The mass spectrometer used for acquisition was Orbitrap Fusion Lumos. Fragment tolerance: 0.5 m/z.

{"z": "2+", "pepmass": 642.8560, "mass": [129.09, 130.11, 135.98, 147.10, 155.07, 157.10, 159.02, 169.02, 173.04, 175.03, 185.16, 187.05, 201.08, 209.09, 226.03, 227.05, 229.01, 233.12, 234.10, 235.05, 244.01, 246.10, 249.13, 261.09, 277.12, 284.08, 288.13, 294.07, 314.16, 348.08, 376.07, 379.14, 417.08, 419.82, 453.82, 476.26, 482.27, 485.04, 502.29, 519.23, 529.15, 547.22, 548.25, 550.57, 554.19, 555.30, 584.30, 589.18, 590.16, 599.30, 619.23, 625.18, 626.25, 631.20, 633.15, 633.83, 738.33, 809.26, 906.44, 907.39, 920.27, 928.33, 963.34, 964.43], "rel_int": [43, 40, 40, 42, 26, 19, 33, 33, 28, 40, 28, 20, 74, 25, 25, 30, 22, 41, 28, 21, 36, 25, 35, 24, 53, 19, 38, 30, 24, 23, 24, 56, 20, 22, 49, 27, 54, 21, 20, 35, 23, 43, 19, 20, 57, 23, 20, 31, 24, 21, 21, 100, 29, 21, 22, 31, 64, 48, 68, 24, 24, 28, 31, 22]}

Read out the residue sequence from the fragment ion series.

From precursor m/z 642.8560 and charge 2+, the neutral mass comes to 1283.697 Da.

y-ion series, C-terminus onward, starting at 19.018 (water plus a proton):
y1 175.03: +156.01 = R
y2 288.13: +113.10 = L/I
y3 417.08: +128.95 = E
y4 554.19: +137.11 = H
y5 625.18: +70.99 = A
y6 738.33: +113.15 = L/I
y7 809.26: +70.93 = A
y8 906.44: +97.18 = P
y9 963.34: +56.90 = G
Gap between the last y ion and the whole peptide (MH+): 321.36 = a gap (residues unknown)

Stepping through the b ions from the N-terminus, beginning from a proton (1.007):
b2 209.09: +208.08 = a gap that could be A + H
b4 379.14: +170.05 = a gap that could be A + V, or G + L/I
b5 476.26: +97.12 = P
b6 547.22: +70.96 = A

b 209.09 plus y 963.34 differs from the neutral mass plus two protons by 113.28 = L/I

Partial sequence: (208.08 Da)LGPALAHELR. L stands for leucine or isoleucine, which have the same mass.

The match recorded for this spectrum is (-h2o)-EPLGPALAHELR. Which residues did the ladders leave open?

(-h2o)-EP weighs 208.085, for the gap of 208.08.
Its calculated mass is 1283.699 Da, and the precursor gives 1283.697.

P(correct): 0.99
Fragment annotation:
y1-H2O 157.10
y1 175.03
b2 209.09
y2 288.13
a3 294.07
b4 379.14
y3 417.08
y8²⁺ 453.82
b5 476.26
y9²⁺ 482.27
b6-H2O 529.15
b6 547.22
b6 M+1 548.25
y4 554.19
y4 M+1 555.30
y5 625.18
y5 M+1 626.25
parent-H2O²⁺ 633.83
y6 738.33
y7 809.26
y8 906.44
y8 M+1 907.39
y9 963.34
y9 M+1 964.43